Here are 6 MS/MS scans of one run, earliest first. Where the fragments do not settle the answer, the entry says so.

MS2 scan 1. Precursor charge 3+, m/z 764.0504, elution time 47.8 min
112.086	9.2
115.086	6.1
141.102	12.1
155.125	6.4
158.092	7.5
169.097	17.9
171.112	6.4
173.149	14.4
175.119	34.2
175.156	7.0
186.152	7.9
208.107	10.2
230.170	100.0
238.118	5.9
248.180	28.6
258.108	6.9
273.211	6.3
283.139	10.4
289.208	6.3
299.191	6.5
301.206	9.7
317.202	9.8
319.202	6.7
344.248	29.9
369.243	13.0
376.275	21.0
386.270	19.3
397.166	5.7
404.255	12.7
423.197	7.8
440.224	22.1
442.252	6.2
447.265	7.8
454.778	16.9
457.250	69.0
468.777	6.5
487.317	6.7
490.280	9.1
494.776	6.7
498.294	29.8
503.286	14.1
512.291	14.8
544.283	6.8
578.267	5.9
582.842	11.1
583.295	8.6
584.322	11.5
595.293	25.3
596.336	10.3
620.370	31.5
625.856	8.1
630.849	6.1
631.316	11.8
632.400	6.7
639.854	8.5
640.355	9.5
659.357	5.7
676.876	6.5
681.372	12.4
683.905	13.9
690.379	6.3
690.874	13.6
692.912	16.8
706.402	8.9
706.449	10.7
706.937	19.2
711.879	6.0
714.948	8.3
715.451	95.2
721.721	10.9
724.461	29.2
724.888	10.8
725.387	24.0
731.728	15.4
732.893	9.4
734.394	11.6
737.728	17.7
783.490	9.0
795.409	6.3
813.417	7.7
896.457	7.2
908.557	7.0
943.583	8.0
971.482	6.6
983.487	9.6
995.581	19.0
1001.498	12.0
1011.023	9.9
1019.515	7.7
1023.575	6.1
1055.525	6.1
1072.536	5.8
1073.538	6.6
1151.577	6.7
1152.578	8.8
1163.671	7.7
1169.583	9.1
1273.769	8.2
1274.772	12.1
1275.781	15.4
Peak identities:
y1: 175.12
y4: 457.25
y5: 544.28
y6: 631.32
b1: 386.27
b4++: 319.20
b7++: 468.78
b8: 1023.58
b8++: 512.29
b10++: 596.34
b11++: 639.85
b12++: 690.38
y1-NH3: 158.09
y4-NH3: 440.22
y8-H3PO4: 813.42
y10-H3PO4: 1001.50
y11-H3PO4: 1072.54
y12-H3PO4: 1169.58
b4-NH3: 620.37
b8-H2O++: 503.29
b11-H2O++: 630.85
b12-H2O++: 681.37
b13-H3PO4++: 724.89
a8: 995.58
int PGQ: 283.14
R-NH3 immonium: 112.09
cleaved tag: 230.17
b11++ M+1: 640.36
y11-H3PO4 M+1: 1073.54
Leading candidate: (tmt)-RPPGPTTSPASTS(ph)LSSPGQR (prob. 65%); alternatively (tmt)-RPPGPTTSPAST(ph)SLSSPGQR (prob. 20%); alternatively (tmt)-RPPGPTTSPAS(ph)TSLSSPGQR (prob. 10%)

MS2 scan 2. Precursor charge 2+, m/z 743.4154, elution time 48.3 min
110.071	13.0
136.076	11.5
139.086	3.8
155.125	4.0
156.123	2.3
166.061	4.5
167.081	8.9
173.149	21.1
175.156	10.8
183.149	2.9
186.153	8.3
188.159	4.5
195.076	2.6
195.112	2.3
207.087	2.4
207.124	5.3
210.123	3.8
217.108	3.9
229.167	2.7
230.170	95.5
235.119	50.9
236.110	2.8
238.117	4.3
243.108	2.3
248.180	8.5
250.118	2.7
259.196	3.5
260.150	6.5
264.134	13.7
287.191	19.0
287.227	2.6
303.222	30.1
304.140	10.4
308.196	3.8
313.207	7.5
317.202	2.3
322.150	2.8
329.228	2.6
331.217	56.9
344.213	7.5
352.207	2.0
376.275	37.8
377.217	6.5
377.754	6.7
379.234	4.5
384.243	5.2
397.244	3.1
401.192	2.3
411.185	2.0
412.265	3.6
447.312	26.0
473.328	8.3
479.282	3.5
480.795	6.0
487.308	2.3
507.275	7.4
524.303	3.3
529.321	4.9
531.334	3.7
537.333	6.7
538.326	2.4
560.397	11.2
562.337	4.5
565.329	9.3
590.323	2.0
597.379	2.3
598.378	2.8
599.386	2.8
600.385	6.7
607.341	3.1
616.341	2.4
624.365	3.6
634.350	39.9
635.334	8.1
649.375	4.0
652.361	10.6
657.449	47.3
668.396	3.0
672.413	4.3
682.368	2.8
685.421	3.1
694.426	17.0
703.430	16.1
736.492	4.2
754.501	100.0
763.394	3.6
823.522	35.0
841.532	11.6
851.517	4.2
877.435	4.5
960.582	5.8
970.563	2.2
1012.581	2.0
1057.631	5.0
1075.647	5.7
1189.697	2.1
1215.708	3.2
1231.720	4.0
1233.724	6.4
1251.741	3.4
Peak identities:
y1: 376.28
y2: 447.31
y3: 560.40
y4: 657.45
y4++: 329.23
y5: 754.50
y5++: 377.75
b1: 331.22
b3: 565.33
y6-H3PO4: 823.52
y6-H3PO4++: 412.27
y7-H3PO4: 960.58
y7-H3PO4++: 480.80
y8-H3PO4: 1057.63
y8-H3PO4++: 529.32
b4-H3PO4: 634.35
b8-H3PO4: 1012.58
a1: 303.22
a3: 537.33
p-H3PO4++: 694.43
int PP: 195.11
int PH-CO: 207.12
int PH: 235.12
int PPL: 308.20
int PPLA: 379.23
H immonium: 110.07
cleaved tag: 230.17
Leading candidate: (tmt)-TPHS(ph)PPLAK(tmt) (prob. 99%)

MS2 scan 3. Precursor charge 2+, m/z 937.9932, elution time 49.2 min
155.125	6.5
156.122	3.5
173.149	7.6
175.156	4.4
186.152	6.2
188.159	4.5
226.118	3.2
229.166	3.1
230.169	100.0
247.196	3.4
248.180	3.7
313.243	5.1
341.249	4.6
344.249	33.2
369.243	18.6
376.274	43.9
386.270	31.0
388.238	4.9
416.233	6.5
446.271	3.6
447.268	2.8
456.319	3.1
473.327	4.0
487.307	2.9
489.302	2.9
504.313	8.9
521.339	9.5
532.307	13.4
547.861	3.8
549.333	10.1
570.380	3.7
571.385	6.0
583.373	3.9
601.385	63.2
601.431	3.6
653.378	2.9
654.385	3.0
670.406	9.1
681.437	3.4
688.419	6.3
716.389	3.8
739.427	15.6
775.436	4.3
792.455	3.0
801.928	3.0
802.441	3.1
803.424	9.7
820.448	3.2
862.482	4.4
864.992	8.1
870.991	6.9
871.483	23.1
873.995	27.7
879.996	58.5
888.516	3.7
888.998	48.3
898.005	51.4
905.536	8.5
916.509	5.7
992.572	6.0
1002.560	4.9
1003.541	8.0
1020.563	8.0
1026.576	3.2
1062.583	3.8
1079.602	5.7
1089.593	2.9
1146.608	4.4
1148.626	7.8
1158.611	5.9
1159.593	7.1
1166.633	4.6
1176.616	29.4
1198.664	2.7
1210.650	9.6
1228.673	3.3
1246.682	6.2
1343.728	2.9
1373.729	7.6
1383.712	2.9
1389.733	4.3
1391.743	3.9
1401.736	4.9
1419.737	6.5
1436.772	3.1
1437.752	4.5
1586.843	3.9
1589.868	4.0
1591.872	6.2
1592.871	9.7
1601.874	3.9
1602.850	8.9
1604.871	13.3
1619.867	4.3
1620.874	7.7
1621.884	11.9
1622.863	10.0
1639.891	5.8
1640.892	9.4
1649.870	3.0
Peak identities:
y1: 376.27
y3: 601.39
y4: 688.42
b1: 386.27
b2: 549.33
b5: 820.45
b7: 1020.56
y2-NH3: 487.31
y3-H2O: 583.37
y4-H2O: 670.41
y10-H3PO4: 1228.67
y11-H3PO4: 1391.74
b2-NH3: 532.31
b4-NH3: 716.39
b5-H2O: 802.44
b5-NH3: 803.42
b6-NH3: 916.51
b7-H2O: 1002.56
b7-NH3: 1003.54
b8-H3PO4: 1089.59
b9-H3PO4: 1176.62
b11-H3PO4: 1401.74
a2: 521.34
a5: 792.46
a7: 992.57
p-H3PO4++: 889.00
cleaved tag: 230.17
Leading candidate: (tmt)-RYPSSISS(ph)SPQK(tmt) (prob. 65%); alternatively (tmt)-RYPSSISSS(ph)PQK(tmt) (prob. 30%)

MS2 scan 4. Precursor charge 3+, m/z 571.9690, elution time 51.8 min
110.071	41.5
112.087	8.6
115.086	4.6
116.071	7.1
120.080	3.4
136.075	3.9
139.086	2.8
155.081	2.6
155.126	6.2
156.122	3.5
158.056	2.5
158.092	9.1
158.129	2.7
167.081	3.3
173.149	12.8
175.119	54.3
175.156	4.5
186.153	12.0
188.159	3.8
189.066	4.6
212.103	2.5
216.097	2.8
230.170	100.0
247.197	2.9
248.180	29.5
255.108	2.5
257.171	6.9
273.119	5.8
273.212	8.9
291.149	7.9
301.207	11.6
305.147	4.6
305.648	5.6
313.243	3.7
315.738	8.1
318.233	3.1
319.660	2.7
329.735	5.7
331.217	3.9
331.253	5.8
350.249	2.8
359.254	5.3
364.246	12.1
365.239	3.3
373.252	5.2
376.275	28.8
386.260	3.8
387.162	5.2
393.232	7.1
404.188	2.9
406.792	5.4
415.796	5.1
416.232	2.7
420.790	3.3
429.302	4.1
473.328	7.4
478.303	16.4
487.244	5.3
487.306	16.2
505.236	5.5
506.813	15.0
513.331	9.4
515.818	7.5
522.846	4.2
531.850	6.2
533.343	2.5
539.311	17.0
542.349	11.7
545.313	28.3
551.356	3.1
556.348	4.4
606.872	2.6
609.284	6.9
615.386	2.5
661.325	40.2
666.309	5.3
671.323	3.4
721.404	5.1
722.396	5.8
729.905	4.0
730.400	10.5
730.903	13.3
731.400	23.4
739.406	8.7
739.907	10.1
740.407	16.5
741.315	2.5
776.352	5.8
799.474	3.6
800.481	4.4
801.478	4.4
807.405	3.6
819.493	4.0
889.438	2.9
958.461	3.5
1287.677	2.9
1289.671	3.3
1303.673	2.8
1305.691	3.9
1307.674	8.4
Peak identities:
y1: 175.12
y3: 404.19
y4: 505.24
y6: 661.33
y7: 776.35
y8: 889.44
b1: 301.21
b2++: 329.74
y1-NH3: 158.09
y2-NH3: 273.12
y3-NH3: 387.16
y9-H3PO4: 958.46
b3-H3PO4++: 364.25
b4-H3PO4++: 420.79
b5-H3PO4++: 478.30
b6-H3PO4++: 506.81
b7-H3PO4++: 556.35
b8-H3PO4++: 606.87
b10-H3PO4++: 721.40
a1: 273.21
p-H3PO4+++: 539.31
R-NH3 immonium: 112.09
cleaved tag: 230.17
Leading candidate: (tmt)-AK(tmt)S(ph)LDGVTNDR (prob. 99%)

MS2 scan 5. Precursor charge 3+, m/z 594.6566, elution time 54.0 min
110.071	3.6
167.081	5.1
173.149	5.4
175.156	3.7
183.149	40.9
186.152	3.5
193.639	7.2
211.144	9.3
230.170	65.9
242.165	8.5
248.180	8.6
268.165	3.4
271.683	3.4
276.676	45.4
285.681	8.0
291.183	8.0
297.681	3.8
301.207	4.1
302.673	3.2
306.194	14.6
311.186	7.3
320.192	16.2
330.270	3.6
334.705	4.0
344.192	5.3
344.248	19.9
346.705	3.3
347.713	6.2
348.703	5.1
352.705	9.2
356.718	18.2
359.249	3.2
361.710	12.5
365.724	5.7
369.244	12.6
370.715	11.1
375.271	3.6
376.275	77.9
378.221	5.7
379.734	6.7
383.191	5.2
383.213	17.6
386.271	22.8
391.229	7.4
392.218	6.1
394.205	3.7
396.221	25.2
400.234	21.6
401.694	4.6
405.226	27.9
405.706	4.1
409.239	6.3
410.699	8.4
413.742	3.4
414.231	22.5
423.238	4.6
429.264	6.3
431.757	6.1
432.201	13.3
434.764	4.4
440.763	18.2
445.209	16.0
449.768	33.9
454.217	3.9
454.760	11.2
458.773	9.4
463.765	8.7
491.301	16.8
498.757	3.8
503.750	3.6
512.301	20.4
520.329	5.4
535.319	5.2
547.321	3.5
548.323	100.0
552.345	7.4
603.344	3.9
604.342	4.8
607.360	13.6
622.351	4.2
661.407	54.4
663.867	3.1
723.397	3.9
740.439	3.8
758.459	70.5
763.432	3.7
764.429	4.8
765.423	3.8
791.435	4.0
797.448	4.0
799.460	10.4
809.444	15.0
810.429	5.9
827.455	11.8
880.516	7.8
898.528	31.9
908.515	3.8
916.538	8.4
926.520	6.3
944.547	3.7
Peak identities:
y1: 376.28
y2: 491.30
y3: 548.32
y4: 661.41
y5: 758.46
y5++: 379.73
y6++: 429.26
y9+++: 378.22
b1: 386.27
b1++: 193.64
b2++: 242.17
y1-NH3: 359.25
b3-H3PO4: 552.35
b3-H3PO4++: 276.68
b4-H3PO4++: 320.19
b5-H3PO4++: 370.72
b5-H2O++: 410.70
b6-H3PO4: 827.46
b6-H3PO4++: 414.23
b6-H2O++: 454.22
b7-H3PO4: 926.52
b7-H3PO4++: 463.77
b7-H2O++: 503.75
int PL-CO: 183.15
int PL: 211.14
int PLG: 268.17
int PLGD: 383.19
cleaved tag: 230.17
Leading candidate: (tmt)-RPS(ph)STSVPLGDK(tmt) (prob. 80%); alternatively (tmt)-RPSS(ph)TSVPLGDK(tmt) (prob. 15%)

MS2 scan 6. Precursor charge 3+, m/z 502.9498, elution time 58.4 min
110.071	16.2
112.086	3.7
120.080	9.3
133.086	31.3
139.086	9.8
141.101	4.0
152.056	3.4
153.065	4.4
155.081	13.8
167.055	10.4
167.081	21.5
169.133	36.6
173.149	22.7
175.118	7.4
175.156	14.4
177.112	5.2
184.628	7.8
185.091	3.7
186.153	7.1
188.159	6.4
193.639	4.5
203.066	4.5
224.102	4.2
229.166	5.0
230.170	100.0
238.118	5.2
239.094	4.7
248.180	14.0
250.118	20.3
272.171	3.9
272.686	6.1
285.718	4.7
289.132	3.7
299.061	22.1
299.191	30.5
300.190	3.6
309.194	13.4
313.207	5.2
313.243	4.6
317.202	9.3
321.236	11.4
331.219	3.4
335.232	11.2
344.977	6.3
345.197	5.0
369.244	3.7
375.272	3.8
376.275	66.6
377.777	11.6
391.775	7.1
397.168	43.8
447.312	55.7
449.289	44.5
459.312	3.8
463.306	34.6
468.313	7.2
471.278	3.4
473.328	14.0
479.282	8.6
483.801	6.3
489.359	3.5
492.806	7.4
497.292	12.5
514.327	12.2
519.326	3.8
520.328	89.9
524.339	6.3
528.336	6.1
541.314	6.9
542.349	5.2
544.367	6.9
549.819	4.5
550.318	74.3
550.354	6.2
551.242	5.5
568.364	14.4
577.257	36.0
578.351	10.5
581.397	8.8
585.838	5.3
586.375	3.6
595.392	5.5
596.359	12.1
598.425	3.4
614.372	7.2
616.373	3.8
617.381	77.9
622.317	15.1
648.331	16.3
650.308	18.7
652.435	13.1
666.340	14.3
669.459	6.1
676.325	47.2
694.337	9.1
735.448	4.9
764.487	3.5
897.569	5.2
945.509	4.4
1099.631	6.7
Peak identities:
y1: 376.28
y2: 463.31
y3: 520.33
y4: 617.38
y4++: 309.19
b1: 397.17
b4: 694.34
y4-H2O++: 300.19
b3-H3PO4: 497.29
b3-H2O: 577.26
b4-H3PO4: 596.36
b4-H2O: 676.33
a4: 666.34
cleaved tag: 230.17
Leading candidate: (tmt)-S(ph)PTVPVPGSK(tmt) (prob. 99%)

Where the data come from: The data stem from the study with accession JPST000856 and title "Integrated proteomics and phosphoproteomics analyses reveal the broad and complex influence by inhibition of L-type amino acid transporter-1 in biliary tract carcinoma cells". Biological source: Homo sapiens. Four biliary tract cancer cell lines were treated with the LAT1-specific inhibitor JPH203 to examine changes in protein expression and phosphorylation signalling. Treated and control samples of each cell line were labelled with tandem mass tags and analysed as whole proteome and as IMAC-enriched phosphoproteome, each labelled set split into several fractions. Experimental condition: strain: HuCCT1; material: biliary tract cancer cells; extract: IMAC phosphopeptide enrichment. Digest: trypsin. The instrument used was Q Exactive.